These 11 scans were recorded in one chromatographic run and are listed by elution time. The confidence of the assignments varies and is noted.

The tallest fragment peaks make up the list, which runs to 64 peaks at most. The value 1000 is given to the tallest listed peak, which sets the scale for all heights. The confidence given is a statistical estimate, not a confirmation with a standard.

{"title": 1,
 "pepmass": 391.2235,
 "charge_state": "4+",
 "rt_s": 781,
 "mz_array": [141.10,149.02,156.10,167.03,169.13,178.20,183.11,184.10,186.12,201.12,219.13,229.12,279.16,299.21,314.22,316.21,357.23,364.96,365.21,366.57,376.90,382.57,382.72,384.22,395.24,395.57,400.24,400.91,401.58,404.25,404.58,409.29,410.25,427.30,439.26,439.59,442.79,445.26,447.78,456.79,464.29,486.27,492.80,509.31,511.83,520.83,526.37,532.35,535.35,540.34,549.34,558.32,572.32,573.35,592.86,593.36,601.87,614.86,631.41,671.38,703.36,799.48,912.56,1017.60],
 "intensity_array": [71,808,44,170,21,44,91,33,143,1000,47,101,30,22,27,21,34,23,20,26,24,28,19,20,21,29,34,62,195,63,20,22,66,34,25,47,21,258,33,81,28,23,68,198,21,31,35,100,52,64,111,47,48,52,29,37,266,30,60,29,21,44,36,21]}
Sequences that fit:
#1 DLMGKGNSKVKGKIS - 99%
Mass error: -0.6 ppm
Measured neutral mass: 1560.865 Da
Order taken from the database: D1-L2, G6-K9, G12-K13, I14-S15
Annotated peaks:
m/z 186.12: internal GK
m/z 201.12: a2
m/z 219.13: y2
m/z 229.12: b2
m/z 299.21: internal GKI
m/z 314.22: internal KGK
m/z 316.21: y6 2+
m/z 382.57: y11 3+
m/z 401.58: y12 3+
m/z 404.25: y4
m/z 427.30: internal KGKI
m/z 445.26: y13 3+
m/z 509.31: y10 2+
m/z 532.35: y5
m/z 573.35: y11 2+
m/z 592.86: y12-H2O 2+
m/z 593.36: y12-NH3 2+
m/z 601.87: y12 2+
m/z 631.41: y6
m/z 1017.60: y10

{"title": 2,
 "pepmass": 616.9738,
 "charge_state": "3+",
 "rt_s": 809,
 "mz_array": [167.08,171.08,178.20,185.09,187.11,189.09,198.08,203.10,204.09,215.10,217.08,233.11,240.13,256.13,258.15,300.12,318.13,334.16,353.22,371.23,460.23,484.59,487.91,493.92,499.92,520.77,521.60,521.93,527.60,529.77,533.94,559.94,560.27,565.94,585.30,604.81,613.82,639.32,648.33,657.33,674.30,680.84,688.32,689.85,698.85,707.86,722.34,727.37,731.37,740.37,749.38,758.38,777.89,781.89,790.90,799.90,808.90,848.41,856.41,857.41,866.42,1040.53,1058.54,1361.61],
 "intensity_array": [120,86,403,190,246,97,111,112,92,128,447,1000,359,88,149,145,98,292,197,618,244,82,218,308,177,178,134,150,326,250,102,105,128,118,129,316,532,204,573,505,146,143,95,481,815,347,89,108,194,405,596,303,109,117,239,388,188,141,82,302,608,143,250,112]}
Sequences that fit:
#1 EKLPGHHSTAPASTTTDV - 99%
Mass error: -1.0 ppm
Measured neutral mass: 1847.900 Da
Order taken from the database: E1-K2, P4-A10, P11-A12
Annotated peaks:
m/z 171.08: internal ST-H2O
m/z 185.09: internal TT-H2O
m/z 189.09: internal ST
m/z 203.10: internal TT
m/z 215.10: y2-H2O
m/z 217.08: internal TD
m/z 233.11: y2
m/z 240.13: b2-H2O
m/z 256.13: internal PAS
m/z 258.15: b2
m/z 300.12: internal TTD-H2O
m/z 318.13: internal TTD
m/z 334.16: y3
m/z 353.22: b3-H2O
m/z 371.23: b3
m/z 520.77: b10-H2O 2+
m/z 529.77: b10 2+
m/z 604.81: b12-H2O 2+
m/z 613.82: b12 2+
m/z 648.33: b13-H2O 2+
m/z 657.33: b13 2+
m/z 698.85: b14-H2O 2+
m/z 707.86: b14 2+
m/z 749.38: b15-H2O 2+
m/z 758.38: b15 2+
m/z 799.90: b16-H2O 2+
m/z 808.90: b16 2+
m/z 857.41: b17-H2O 2+
m/z 866.42: b17 2+
m/z 1040.53: b10-H2O
m/z 1058.54: b10

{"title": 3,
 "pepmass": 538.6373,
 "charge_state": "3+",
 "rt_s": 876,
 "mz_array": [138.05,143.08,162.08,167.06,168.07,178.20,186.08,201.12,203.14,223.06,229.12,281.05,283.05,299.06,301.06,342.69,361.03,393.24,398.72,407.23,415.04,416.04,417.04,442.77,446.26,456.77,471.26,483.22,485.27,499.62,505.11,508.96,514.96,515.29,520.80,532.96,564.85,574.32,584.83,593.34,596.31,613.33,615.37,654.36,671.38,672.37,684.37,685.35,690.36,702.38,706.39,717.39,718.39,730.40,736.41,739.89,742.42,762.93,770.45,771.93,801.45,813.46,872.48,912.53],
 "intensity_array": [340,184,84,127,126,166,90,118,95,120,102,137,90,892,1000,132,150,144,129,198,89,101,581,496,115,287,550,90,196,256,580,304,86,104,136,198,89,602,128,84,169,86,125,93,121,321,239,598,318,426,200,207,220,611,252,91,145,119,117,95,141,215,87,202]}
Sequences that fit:
#1 AAKSKAGQAVQGAKDLA - 99%
Mass error: +0.2 ppm
Measured neutral mass: 1612.890 Da
Order taken from the database: S4-Q8, G12-A13, K14-D15
Annotated peaks:
m/z 143.08: b2
m/z 203.14: y2
m/z 342.69: y7-H2O 2+
m/z 398.72: b9-NH3 2+
m/z 407.23: b9 2+
m/z 446.26: y4
m/z 456.77: b10 2+
m/z 514.96: y16 3+
m/z 515.29: y16 3+ isotope
m/z 520.80: b11 2+
m/z 532.96: prec-NH3 3+
m/z 574.32: y6
m/z 584.83: b13 2+
m/z 672.37: y14 2+
m/z 684.37: y7-H2O
m/z 685.35: y7-NH3
m/z 702.38: y7
m/z 706.39: b15 2+
m/z 736.41: y15 2+
m/z 742.42: b8
m/z 762.93: b16 2+
m/z 771.93: y16 2+
m/z 801.45: y8
m/z 813.46: b9
m/z 872.48: y9
m/z 912.53: b10

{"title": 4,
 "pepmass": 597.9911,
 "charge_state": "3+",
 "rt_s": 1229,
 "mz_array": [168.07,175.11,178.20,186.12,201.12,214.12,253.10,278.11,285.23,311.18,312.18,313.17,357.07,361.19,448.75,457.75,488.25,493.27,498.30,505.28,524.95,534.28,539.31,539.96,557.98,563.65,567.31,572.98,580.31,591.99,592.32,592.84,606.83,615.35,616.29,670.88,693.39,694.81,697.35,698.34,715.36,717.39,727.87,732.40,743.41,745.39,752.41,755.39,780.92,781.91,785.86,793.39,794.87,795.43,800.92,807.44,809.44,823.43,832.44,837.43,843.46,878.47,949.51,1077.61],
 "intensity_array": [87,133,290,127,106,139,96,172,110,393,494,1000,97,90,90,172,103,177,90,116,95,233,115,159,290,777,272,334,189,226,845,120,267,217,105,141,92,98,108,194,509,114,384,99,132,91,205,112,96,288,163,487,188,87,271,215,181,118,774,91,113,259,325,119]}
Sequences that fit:
#1 KTEEQVKAANIKYNVG - 99%
Mass error: -0.7 ppm
Measured neutral mass: 1790.951 Da
Order taken from the database: E4-Q5, V15-G16
Annotated peaks:
m/z 175.11: y2
m/z 186.12: internal NV-CO
m/z 214.12: internal NV
m/z 278.11: internal YN
m/z 448.75: b8-H2O 2+
m/z 457.75: b8 2+
m/z 493.27: b9 2+
m/z 505.28: internal KYNV
m/z 539.31: y10 2+
m/z 580.31: y5
m/z 591.99: prec-H2O 3+
m/z 592.32: prec-NH3 3+
m/z 606.83: b11 2+
m/z 616.29: b5
m/z 670.88: b12 2+
m/z 693.39: y6
m/z 697.35: b6-H2O
m/z 698.34: b6-NH3
m/z 715.36: b6
m/z 717.39: y13 2+
m/z 743.41: b13-H2O 2+
m/z 752.41: b13 2+
m/z 781.91: y14 2+
m/z 800.92: b14-NH3 2+
m/z 807.44: y7
m/z 809.44: b14 2+
m/z 823.43: y15-H2O 2+
m/z 832.44: y15 2+
m/z 843.46: b7
m/z 878.47: y8
m/z 949.51: y9
m/z 1077.61: y10

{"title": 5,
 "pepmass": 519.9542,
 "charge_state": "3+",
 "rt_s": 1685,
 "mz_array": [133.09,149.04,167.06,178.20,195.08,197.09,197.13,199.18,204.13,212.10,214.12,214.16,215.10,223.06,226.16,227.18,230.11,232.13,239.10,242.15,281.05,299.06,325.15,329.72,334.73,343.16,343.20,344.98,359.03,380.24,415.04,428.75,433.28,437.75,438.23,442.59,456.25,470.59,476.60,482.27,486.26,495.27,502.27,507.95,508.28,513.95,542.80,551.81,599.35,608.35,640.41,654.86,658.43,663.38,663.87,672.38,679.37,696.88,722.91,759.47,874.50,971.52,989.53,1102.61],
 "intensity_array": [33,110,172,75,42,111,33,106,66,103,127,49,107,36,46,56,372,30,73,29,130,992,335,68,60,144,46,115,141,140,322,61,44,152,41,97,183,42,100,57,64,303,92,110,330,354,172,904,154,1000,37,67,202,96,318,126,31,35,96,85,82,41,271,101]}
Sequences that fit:
#1 (ac)-ATQIIDDTPKTKGK - 99%
Mass error: -0.1 ppm
Measured neutral mass: 1556.841 Da
Order taken from the database: P9-K10, T11-K12, G13-K14
Annotated peaks:
m/z 197.09: b2-H2O
m/z 199.18: internal II-CO
m/z 204.13: y2
m/z 212.10: internal TQ-H2O
m/z 214.16: internal QI-CO
m/z 215.10: b2
m/z 226.16: internal PK
m/z 227.18: internal II
m/z 230.11: internal TQ
m/z 242.15: internal QI
m/z 325.15: b3-H2O
m/z 329.72: y6 2+
m/z 343.16: b3
m/z 343.20: internal TQI
m/z 380.24: y7 2+
m/z 428.75: y8-H2O 2+
m/z 433.28: y4
m/z 437.75: y8 2+
m/z 438.23: b4-H2O
m/z 456.25: b4
m/z 482.27: y13 3+
m/z 486.26: y9-H2O 2+
m/z 495.27: y9 2+
m/z 513.95: prec-H2O 3+
m/z 542.80: y10-H2O 2+
m/z 551.81: y10 2+
m/z 599.35: y11-H2O 2+
m/z 608.35: y11 2+
m/z 640.41: y6-H2O
m/z 658.43: y6
m/z 663.38: y12-H2O 2+
m/z 663.87: y12-NH3 2+
m/z 672.38: y12 2+
m/z 722.91: y13 2+
m/z 759.47: y7
m/z 874.50: y8
m/z 971.52: y9-H2O
m/z 989.53: y9
m/z 1102.61: y10

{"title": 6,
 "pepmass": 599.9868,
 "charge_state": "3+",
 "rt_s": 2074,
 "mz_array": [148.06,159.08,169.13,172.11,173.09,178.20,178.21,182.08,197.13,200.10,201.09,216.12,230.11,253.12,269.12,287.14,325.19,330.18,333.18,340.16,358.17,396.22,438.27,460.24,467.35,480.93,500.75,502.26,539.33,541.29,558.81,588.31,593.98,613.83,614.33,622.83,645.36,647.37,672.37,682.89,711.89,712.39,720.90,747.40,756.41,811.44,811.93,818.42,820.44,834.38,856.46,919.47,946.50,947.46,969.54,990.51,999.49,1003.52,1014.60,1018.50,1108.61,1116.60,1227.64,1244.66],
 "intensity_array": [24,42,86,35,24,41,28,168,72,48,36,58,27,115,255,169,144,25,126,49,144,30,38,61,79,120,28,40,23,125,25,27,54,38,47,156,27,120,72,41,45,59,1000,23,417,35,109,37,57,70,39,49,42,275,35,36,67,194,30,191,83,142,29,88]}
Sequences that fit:
#1 GTQAPVQLGSLRAADGKE - 99%
Mass error: +0.3 ppm
Measured neutral mass: 1796.939 Da
Order taken from the database: G1-T2, S10-D15, G16-K17
Annotated peaks:
m/z 148.06: y1
m/z 159.08: b2
m/z 169.13: internal PV-CO
m/z 172.11: internal QA-CO
m/z 197.13: internal PV
m/z 200.10: internal QA
m/z 230.11: internal TQ
m/z 269.12: b3-H2O
m/z 287.14: b3
m/z 325.19: internal PVQ
m/z 330.18: a4
m/z 333.18: y3
m/z 340.16: b4-H2O
m/z 358.17: b4
m/z 396.22: internal QAPV
m/z 438.27: internal PVQL
m/z 502.26: y10 2+
m/z 558.81: y11 2+
m/z 593.98: prec-H2O 3+
m/z 613.83: y12-H2O 2+
m/z 614.33: y12-NH3 2+
m/z 622.83: y12 2+
m/z 672.37: y13 2+
m/z 711.89: y14-H2O 2+
m/z 712.39: y14-NH3 2+
m/z 720.90: y14 2+
m/z 747.40: y15-H2O 2+
m/z 756.41: y15 2+
m/z 811.44: y16-H2O 2+
m/z 811.93: y16-NH3 2+
m/z 820.44: y16 2+
m/z 946.50: y9
m/z 1003.52: y10
m/z 1116.60: y11
m/z 1227.64: y12-NH3
m/z 1244.66: y12

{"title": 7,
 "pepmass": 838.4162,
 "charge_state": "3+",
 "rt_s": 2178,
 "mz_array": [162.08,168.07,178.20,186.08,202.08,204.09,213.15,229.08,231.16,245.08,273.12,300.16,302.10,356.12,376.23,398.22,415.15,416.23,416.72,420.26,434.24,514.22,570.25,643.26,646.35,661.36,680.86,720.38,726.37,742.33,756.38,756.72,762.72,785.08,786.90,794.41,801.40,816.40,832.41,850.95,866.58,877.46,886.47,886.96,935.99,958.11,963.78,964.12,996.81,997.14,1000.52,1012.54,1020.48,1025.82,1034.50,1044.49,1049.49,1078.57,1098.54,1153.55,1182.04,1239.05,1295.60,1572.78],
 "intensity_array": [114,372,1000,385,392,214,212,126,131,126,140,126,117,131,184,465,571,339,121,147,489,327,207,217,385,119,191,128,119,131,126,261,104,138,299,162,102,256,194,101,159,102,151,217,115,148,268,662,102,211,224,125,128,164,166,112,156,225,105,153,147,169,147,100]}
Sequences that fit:
#1 (ac)-ADEGVEVAKPDSKDLQQQSKALD - 99%
Mass error: -1.0 ppm
Measured neutral mass: 2512.227 Da
Order taken from the database: A1-D2, P10-D11, S12-S19, A21-D23
Annotated peaks:
m/z 229.08: b2
m/z 300.16: y3-H2O
m/z 302.10: internal DEG
m/z 415.15: b4
m/z 514.22: b5
m/z 643.26: b6
m/z 680.86: y12 2+
m/z 742.33: b7
m/z 786.90: y14 2+
m/z 832.41: prec-H2O 3+
m/z 850.95: y15 2+
m/z 877.46: y16-H2O 2+
m/z 886.47: y16 2+
m/z 886.96: y16 2+ isotope
m/z 935.99: y17 2+
m/z 1000.52: y18 2+
m/z 1012.54: y9-H2O
m/z 1034.50: b19 2+
m/z 1078.57: y20 2+
m/z 1098.54: b20 2+
m/z 1153.55: b11
m/z 1572.78: y14

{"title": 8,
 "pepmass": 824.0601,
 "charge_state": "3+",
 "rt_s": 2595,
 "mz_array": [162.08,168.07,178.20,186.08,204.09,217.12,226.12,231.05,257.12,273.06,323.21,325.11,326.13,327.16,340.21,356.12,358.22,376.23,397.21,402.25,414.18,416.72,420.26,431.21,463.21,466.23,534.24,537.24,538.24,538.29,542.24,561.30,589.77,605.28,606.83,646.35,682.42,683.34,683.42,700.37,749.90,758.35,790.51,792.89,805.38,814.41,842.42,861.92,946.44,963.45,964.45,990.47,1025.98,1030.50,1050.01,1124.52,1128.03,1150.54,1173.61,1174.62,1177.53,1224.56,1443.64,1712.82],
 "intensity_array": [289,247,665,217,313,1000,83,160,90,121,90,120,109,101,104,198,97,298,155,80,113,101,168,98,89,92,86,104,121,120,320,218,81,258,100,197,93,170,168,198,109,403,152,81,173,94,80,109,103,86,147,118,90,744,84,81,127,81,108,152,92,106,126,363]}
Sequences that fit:
#1 STSPREFPQPGLESAQPGMQQPT - 60%
#2 something unlisted - 40%
Measured neutral mass: 2469.158 Da
Annotated peaks:
m/z 217.12: y2
m/z 327.16: y3-H2O
m/z 397.21: internal PGLE
m/z 414.18: internal QPGM
m/z 542.24: internal PGMQQ
m/z 758.35: y7
m/z 792.89: b15 2+
m/z 805.38: b7
m/z 990.47: b19-H2O 2+
m/z 1030.50: b9
m/z 1712.82: b16

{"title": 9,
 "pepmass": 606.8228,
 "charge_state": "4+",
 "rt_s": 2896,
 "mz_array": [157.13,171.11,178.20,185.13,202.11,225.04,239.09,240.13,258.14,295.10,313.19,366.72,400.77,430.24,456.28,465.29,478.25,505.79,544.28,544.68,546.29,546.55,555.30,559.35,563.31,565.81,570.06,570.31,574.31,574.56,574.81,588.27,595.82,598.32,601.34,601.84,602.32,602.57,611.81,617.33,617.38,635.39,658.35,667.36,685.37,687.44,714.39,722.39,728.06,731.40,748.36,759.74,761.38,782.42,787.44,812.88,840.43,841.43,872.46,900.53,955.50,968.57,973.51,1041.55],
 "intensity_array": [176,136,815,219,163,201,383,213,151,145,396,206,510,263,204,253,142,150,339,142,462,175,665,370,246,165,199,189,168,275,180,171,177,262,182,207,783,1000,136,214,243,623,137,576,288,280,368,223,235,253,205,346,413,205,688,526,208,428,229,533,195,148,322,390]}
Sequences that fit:
#1 (ac)-AEKKFDTTKMSGEELKKLGLE - 99%
Mass error: +0.1 ppm
Measured neutral mass: 2423.262 Da
Order taken from the database: A1-E2, K4-D6, S11-E13, K17-L20
Annotated peaks:
m/z 171.11: internal LG
m/z 240.13: internal EK-H2O
m/z 258.14: internal EK
m/z 400.77: y7 2+
m/z 456.28: y8-H2O 2+
m/z 465.29: y8 2+
m/z 546.29: b9 2+
m/z 555.30: y15 3+
m/z 559.35: y5
m/z 601.84: y11 2+
m/z 602.32: prec-H2O 4+
m/z 602.57: prec-NH3 4+
m/z 611.81: b10 2+
m/z 658.35: y12-H2O 2+
m/z 667.36: y12 2+
m/z 685.37: y18 3+
m/z 687.44: y6
m/z 728.06: y19 3+
m/z 731.40: y13 2+
m/z 748.36: b13 2+
m/z 759.74: b20 3+
m/z 761.38: b6
m/z 812.88: b14 2+

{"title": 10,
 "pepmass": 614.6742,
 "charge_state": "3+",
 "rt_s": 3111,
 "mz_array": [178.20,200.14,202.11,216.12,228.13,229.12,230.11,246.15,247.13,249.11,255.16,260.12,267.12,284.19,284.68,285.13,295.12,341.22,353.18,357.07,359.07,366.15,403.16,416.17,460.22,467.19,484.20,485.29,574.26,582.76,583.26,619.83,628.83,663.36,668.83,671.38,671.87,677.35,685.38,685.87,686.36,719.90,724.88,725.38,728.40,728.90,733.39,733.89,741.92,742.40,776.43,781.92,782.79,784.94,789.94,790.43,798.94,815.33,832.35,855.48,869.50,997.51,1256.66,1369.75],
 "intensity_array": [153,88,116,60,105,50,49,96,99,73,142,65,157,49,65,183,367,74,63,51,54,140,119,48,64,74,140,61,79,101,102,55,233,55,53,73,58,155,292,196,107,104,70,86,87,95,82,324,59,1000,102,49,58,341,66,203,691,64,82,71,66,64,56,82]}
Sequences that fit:
#1 ASDNLRKETQLINIIN - 90%
Mass error: +0.1 ppm
Measured neutral mass: 1841.001 Da
Order taken from the database: A1-L11
Annotated peaks:
m/z 228.13: y2-H2O
m/z 229.12: y2-NH3
m/z 230.11: internal TQ
m/z 246.15: y2
m/z 341.22: y3-H2O
m/z 619.83: b11-H2O 2+
m/z 628.83: b11 2+
m/z 685.38: b12 2+
m/z 733.39: b13-H2O 2+
m/z 733.89: b13-NH3 2+
m/z 742.40: b13 2+
m/z 789.94: b14-H2O 2+
m/z 790.43: b14-NH3 2+
m/z 798.94: b14 2+
m/z 855.48: b15 2+
m/z 997.51: b9-H2O
m/z 1256.66: b11
m/z 1369.75: b12

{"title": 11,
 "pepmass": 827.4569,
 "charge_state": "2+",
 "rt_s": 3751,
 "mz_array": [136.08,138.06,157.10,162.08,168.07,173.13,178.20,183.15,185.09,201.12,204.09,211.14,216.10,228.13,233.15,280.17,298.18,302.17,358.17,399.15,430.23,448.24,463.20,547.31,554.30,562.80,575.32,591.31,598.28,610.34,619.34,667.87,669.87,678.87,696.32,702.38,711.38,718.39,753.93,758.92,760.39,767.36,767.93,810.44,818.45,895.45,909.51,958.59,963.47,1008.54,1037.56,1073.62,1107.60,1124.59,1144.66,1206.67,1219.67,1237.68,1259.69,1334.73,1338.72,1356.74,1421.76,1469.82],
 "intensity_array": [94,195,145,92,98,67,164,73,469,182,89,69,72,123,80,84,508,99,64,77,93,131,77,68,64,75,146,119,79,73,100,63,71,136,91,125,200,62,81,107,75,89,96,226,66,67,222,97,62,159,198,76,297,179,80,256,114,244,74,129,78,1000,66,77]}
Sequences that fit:
#1 SPLPDADAKLVVQSLT - 99%
Mass error: +0.5 ppm
Measured neutral mass: 1652.899 Da
Order taken from the database: S1-P2
Annotated peaks:
m/z 157.10: a2
m/z 173.13: internal SL-CO
m/z 183.15: internal PL-CO
m/z 185.09: b2
m/z 201.12: internal SL
m/z 211.14: internal PL
m/z 216.10: internal QS
m/z 228.13: internal VQ
m/z 233.15: y2
m/z 280.17: b3-H2O
m/z 298.18: b3
m/z 302.17: y3-H2O
m/z 399.15: internal PDAD
m/z 430.23: y4-H2O
m/z 448.24: y4
m/z 547.31: y5
m/z 598.28: internal PDADAK
m/z 667.87: b13 2+
m/z 669.87: y13-H2O 2+
m/z 678.87: y13 2+
m/z 696.32: b7
m/z 702.38: b14-H2O 2+
m/z 711.38: b14 2+
m/z 758.92: b15-H2O 2+
m/z 767.36: b8
m/z 767.93: b15 2+
m/z 818.45: prec-H2O 2+
m/z 895.45: b9
m/z 958.59: y9
m/z 1008.54: b10
m/z 1073.62: y10
m/z 1107.60: b11
m/z 1144.66: y11
m/z 1206.67: b12
m/z 1259.69: y12
m/z 1334.73: b13
m/z 1338.72: y13-H2O
m/z 1356.74: y13
m/z 1421.76: b14
m/z 1469.82: y14

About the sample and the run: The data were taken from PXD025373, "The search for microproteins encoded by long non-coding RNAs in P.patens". The sample was sourced from Physcomitrium patens. Endogenous peptide extraction as described previously; LC-MS/MS on a Q Exactive HF. Sample conditions: material: gametophore; extract: endogenous peptides. The peptides were measured without protease digestion. Measured on Q Exactive HF (HCD).